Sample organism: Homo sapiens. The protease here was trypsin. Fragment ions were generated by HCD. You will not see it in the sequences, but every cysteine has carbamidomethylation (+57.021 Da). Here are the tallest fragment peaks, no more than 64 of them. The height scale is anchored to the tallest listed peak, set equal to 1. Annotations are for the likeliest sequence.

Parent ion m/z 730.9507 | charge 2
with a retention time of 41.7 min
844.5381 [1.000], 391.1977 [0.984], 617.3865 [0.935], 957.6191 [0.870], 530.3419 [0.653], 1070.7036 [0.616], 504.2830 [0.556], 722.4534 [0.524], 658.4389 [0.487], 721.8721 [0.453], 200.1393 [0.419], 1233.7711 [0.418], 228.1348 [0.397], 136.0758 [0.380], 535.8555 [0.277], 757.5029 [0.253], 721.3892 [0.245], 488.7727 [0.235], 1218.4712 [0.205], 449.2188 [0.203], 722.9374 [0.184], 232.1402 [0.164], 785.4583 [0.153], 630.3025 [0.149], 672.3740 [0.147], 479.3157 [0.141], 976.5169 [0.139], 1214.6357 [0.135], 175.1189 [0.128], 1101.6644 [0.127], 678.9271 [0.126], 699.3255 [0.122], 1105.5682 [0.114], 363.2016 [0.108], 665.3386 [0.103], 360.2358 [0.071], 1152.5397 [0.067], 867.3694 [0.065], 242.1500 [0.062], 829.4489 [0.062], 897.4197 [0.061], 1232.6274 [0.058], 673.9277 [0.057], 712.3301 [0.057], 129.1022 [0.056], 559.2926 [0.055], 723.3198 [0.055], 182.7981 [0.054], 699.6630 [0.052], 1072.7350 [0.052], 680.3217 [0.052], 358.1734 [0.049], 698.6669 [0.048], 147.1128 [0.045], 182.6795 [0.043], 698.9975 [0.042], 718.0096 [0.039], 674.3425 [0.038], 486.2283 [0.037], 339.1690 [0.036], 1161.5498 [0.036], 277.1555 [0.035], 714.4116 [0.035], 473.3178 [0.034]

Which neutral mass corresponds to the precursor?
It comes to 1459.887 Da, via (m/z − 1.00728) × 2.

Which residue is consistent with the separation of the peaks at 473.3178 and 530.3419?
Delta = 57.0241; match: glycine (G) (residue mass 57.0215).

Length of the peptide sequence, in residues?
A total of 13 residues.

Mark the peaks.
[(136.0758, "Imm-Y"), (175.1189, "y1"), (200.1393, "a2"), (228.1348, "b2"), (232.1402, "y2"), (277.1555, "int(LY)"), (360.2358, "y3"), (363.2016, "a3"), (391.1977, "b3"), (473.3178, "y4"), (479.3157, "y9²⁺"), (504.2830, "b4"), (530.3419, "y5"), (535.8555, "y10²⁺"), (617.3865, "y11²⁺"), (658.4389, "y6"), (673.9277, "y12²⁺"), (757.5029, "y7"), (785.4583, "b7-H2O"), (844.5381, "y8"), (957.6191, "y9"), (1070.7036, "y10"), (1101.6644, "b10"), (1233.7711, "y11")]

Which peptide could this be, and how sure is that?
NLYIISVKGIKGR
Match confidence: 0.99